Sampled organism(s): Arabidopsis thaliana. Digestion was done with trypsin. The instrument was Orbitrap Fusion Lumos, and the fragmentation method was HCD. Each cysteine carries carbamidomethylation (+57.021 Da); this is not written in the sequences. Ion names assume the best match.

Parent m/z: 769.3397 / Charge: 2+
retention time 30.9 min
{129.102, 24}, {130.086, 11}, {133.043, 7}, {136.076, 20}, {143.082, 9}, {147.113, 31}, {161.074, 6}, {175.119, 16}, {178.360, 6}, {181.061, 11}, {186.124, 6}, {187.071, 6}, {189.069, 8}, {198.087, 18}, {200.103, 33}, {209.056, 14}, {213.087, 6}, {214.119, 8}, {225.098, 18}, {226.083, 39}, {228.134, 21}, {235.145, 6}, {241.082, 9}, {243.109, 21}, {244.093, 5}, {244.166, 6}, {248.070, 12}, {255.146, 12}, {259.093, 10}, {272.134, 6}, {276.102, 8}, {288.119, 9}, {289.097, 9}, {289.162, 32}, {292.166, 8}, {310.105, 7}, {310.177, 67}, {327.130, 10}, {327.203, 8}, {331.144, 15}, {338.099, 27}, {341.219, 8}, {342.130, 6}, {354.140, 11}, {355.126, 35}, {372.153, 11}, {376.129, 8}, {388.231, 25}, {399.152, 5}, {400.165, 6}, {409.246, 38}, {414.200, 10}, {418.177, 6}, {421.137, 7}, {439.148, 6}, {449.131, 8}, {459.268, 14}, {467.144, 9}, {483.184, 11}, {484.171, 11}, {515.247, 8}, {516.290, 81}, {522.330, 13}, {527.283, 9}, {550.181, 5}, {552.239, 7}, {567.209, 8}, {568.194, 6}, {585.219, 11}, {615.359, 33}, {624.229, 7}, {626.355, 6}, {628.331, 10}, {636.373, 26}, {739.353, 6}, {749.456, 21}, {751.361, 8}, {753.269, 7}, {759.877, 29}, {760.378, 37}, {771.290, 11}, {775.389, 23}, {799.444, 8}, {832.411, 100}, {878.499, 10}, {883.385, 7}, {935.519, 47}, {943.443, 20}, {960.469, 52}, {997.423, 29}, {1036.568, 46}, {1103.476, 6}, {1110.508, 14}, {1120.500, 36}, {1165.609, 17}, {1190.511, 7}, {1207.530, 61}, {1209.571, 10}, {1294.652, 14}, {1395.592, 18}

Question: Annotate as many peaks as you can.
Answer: 133.043 C(cam) immonium, 143.082 b(1), 175.119 y(1), 200.103 b(2), 228.134 VGA internal, 272.134 y(2)-NH3, 276.102 GMS internal, 289.162 y(2), 327.203 VGAV internal, 331.144 b(3), 376.129 SCQ internal, 388.231 y(3), 400.165 b(4)-H2O, 418.177 b(4), 459.268 y(4), 516.290 y(5), 552.239 y(10)-NH3^2+, 615.359 y(6), 775.389 y(7), 832.411 y(8), 943.443 y(9)-NH3, 960.469 y(9), 1103.476 y(10)-NH3, 1120.500 y(10), 1190.511 y(11)-NH3, 1207.530 y(11), 1395.592 y(13)

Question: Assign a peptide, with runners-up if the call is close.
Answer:
- [Carbamyl]-VGMSCQGCVGAVNR (fairly confident)